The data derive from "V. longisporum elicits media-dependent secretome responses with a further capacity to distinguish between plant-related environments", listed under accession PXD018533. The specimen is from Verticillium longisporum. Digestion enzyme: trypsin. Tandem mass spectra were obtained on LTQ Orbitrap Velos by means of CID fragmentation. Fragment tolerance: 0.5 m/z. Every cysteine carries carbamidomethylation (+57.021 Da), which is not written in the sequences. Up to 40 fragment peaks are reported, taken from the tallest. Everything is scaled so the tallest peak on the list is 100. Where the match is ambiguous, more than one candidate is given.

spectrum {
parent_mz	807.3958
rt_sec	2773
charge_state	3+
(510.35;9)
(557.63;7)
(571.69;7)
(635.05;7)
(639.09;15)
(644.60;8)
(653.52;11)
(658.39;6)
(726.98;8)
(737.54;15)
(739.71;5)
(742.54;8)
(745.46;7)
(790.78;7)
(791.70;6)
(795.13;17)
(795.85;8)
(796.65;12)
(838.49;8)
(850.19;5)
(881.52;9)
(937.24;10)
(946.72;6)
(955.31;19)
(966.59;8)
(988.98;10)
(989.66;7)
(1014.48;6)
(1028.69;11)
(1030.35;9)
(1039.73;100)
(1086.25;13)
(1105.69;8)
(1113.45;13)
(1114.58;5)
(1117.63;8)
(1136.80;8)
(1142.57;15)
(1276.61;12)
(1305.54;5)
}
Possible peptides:
1) N[Deamidated]AGVTSQGLWHYPASITDTATTK: 70%
2) NAGVTSQ[Deamidated]GLWHYPASITDTATTK: 10%
These differ only in where the modification sits.
Peak annotations for the leading candidate:
1039.73,y19^2+
737.54,y7
796.65,y14^2+
988.98,y18^2+
881.52,y16^2+
1105.69,y11
1117.63,y21^2+
742.54,b14^2+
635.05,y12^2+
658.39,b12^2+